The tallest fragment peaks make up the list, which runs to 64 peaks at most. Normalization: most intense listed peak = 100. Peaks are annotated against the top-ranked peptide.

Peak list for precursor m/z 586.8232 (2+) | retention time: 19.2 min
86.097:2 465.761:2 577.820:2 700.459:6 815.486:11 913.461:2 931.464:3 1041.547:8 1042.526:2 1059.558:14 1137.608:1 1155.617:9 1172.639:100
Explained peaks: precursor 1172.639, y_8 1059.558, y_6 815.486, b_8 1041.547, y_5 700.459, y_7^2+ 465.761, y_8-17 1042.526, precursor-18^2+ 577.820, immonium L/I 86.097
Proposed peptides:
1. IEDDRQRKI	very strong, 99%
Theoretical neutral mass: 1171.6309 Da | Cleavages seen: 5 of 8 | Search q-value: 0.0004 | Protein match: Coiled-coil domain-containing protein 66 (CCDC66, A2RUB6) | Residues: 340-348

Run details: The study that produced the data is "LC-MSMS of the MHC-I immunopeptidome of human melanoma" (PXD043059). Material from Homo sapiens was analysed. Sample conditions: extract: MHC class I immunoprecipitated peptides. Protease treatment was omitted before the peptides were measured. Analysis was carried out on orbitrap.